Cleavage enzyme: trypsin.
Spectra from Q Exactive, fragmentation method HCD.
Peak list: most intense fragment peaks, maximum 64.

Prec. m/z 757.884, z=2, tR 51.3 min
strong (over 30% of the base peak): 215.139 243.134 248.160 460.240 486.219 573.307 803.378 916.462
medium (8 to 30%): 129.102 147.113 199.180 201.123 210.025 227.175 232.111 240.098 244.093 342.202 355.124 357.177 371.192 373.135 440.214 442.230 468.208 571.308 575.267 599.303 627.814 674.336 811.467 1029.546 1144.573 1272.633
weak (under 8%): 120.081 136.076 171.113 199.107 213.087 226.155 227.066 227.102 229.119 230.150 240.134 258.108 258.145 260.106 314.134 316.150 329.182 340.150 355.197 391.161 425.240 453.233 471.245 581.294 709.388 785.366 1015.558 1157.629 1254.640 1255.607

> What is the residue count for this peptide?
Peptide length = 13 residues.

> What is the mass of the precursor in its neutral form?
Taking the proton mass 1.00728 off the m/z and then multiplying by 2 gives 1513.753 Da.

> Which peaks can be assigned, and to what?
y1+ +K (147.11), y2+ +T (248.16), y4+ +PD (460.24), y5+ +D (575.27), y6+ +V (674.34), y7+ +E (803.38), y8+ +I (916.46), y9+ +I (1029.55), y10+ +D (1144.57), y11+ +Q (1272.63), b2+ +IE (243.13), b3+ +Q (371.19), b4+ +D (486.22), b5+ +I (599.30), y1-H2O+ (129.10), y2-H2O+ (230.15), y4-H2O+ (442.23), y7-H2O+ (785.37), y11-NH3+ (1255.61), y11-H2O++ (627.81), b4-H2O+ (468.21), b5-H2O+ (581.29), a2+ (215.14), a5+ (571.31), int(II-CO) (199.18), int(DI-CO) (201.12), int(DP) (213.09), int(II) (227.18), int(DI) (229.12), int(EQ-H2O) (240.10), int(QD) (244.09), int(EQ) (258.11), int(PDT) (314.13), int(DII) (342.20), int(EQD-H2O) (355.12), int(QDI) (357.18), int(EQD) (373.14), int(DIIE) (471.25)

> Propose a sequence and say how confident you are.
IEQDIIEVDPDTK
Est. probability: 99%
Alternatives: none

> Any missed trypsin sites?
No, none.

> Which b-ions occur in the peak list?
b2, b3, b4 and b5.